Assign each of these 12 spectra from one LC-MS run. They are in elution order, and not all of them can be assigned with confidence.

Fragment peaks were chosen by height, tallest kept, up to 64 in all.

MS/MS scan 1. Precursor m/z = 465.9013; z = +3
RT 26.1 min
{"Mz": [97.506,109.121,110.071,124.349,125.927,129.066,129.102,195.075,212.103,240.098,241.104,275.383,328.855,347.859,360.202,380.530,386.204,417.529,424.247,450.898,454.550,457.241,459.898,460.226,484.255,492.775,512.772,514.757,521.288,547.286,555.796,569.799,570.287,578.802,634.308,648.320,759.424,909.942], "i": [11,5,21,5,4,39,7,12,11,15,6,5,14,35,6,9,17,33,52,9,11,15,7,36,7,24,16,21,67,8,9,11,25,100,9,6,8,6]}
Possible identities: {"QQLSSYAADKER": "more likely than not"}
Matched peaks: b2-NH3 (240.098) | y10^3+ (380.530) | b4 (457.241) | parent-H2O^3+ (459.898) | parent-NH3^3+ (460.226) | y4 (547.286) | y10^2+ (570.287) | y11^2+ (634.308)

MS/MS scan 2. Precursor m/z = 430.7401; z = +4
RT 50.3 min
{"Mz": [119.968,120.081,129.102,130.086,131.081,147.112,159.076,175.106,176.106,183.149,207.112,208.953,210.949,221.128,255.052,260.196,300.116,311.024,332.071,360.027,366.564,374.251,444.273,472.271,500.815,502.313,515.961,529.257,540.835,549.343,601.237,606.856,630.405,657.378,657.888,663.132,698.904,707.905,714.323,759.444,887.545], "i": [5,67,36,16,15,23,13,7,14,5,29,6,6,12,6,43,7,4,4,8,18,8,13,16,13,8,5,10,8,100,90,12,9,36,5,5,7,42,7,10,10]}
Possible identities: no peptide assigned

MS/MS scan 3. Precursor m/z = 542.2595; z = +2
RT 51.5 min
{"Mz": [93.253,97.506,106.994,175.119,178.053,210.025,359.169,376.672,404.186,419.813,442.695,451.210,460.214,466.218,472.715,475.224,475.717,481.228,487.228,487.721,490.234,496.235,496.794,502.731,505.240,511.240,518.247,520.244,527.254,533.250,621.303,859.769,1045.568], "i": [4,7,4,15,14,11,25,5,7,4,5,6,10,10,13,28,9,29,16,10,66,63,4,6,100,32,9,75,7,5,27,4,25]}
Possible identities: unidentified

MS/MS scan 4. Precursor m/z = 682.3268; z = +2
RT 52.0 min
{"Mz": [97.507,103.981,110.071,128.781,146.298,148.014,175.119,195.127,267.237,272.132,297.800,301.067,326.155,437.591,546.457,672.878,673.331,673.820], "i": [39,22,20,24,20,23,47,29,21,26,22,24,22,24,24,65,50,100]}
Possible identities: unassigned

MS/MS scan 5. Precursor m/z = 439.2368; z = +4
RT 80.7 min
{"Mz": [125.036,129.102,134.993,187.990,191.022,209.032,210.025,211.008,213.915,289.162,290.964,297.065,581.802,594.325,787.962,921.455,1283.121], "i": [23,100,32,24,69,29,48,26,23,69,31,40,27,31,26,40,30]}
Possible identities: no peptide assigned

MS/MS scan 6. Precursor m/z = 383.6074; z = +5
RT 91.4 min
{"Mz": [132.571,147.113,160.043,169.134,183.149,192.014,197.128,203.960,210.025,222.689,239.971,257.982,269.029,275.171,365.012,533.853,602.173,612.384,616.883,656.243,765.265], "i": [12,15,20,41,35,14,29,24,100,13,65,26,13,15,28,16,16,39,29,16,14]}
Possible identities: unknown

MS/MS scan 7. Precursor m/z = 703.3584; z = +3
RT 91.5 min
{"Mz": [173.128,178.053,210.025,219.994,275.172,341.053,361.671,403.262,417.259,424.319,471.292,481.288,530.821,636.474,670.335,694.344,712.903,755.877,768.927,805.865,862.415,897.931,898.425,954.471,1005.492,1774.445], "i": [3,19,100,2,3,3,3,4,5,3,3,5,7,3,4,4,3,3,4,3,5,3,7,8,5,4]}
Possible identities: {"VTLALC[Carbamidomethyl]RNEKNDGDLFSR": "highly likely"}
Molecular formula: C88H146N28O30S; Precursor error: +2.5 ppm; Matched intensity: 14%; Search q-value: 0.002
Matched peaks: a2 (173.128) | y17^3+ (670.335) | y6 (694.344) | y13^2+ (805.865) | y14^2+ (862.415) | y15^2+ (897.931) | y16^2+ (954.471)

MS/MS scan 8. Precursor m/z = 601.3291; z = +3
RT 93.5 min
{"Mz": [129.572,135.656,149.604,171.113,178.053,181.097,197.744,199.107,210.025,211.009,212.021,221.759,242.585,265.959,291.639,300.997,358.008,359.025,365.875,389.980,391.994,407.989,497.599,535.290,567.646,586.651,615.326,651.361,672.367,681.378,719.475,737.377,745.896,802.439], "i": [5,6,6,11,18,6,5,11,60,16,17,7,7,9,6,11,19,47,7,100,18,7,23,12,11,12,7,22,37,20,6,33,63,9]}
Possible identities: unassigned

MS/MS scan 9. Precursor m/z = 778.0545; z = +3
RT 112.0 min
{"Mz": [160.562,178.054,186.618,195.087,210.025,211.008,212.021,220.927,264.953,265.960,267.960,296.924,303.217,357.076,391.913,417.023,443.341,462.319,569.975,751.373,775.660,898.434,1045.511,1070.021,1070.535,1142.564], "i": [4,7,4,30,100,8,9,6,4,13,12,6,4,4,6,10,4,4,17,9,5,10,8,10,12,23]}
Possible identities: {"GHSNGRVPGLNTPFFGEFDRK": "highly likely"}
Molecular formula: C104H154N32O30; Precursor error: -3.9 ppm; Matched intensity: 25%; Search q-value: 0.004
Matched peaks: b2 (195.087) | y2 (303.217) | y6 (751.373) | y7 (898.434) | y8 (1045.511) | y9 (1142.564)

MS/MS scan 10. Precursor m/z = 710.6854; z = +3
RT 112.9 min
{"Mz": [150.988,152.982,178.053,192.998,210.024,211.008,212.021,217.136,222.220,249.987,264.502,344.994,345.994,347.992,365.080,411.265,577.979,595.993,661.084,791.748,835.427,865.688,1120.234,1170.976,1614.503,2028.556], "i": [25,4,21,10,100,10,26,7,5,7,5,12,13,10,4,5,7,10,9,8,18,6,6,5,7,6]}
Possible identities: unidentified

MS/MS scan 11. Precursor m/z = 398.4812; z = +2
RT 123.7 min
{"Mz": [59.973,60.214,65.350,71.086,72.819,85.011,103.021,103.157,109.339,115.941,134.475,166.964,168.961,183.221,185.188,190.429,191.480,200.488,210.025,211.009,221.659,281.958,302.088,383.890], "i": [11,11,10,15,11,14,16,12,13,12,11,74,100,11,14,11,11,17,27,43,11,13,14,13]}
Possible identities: no reliable match

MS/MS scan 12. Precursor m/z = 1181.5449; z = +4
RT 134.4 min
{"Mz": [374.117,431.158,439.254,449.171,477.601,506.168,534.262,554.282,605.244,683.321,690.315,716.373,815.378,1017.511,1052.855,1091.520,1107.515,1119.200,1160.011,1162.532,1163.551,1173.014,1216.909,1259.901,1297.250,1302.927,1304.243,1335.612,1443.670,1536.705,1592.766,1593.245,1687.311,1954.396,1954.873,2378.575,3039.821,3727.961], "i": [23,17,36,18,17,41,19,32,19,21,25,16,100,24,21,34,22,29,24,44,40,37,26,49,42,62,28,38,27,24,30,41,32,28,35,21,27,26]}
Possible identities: no confident match

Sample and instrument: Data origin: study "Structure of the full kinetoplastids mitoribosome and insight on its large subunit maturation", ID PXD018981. The study's record names Leishmania tarentolae and Trypanosoma cruzi cruzi. Enzyme used for proteolysis: trypsin. The mass spectrometer used for acquisition was Q Exactive.